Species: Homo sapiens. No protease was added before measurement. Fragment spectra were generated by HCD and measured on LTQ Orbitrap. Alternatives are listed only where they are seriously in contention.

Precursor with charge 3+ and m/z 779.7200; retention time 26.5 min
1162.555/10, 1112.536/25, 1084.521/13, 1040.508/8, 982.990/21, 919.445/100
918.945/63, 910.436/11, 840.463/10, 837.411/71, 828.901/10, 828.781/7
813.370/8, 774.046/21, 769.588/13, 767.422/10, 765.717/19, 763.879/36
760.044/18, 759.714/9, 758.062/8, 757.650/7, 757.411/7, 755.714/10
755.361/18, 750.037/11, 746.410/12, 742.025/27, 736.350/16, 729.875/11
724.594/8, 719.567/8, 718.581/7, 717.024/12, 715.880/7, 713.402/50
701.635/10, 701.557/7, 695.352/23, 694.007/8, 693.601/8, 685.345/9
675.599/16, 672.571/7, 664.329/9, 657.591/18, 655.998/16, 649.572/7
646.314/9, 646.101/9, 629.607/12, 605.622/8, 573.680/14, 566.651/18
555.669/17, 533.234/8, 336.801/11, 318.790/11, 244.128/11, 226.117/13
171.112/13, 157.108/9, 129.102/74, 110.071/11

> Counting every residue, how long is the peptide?
The peptide has 22 residues.

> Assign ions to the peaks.
713.402 is y8 | 1162.555 is y12 | 695.352 is y14++ +AR | 763.879 is y15++ +H | 837.411 is y16++ +F | 918.945 is y17++ +Y | 982.990 is y18++ +K | 1040.508 is y19++ +D | 694.007 is y19+++ | 1112.536 is y21++ +GS | 742.025 is y21+++ | 171.112 is b2 +IG | 664.329 is b6 | 755.361 is b13++ | 828.901 is y16-NH3++ | 910.436 is y17-NH3++ | 646.314 is b6-H2O | 774.046 is precursor-NH3+++ | 110.071 is immonium H | 919.445 is y17++ 13C

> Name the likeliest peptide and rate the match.
IGSDKYFHARGNYDAAKRGPGG [high, 99%]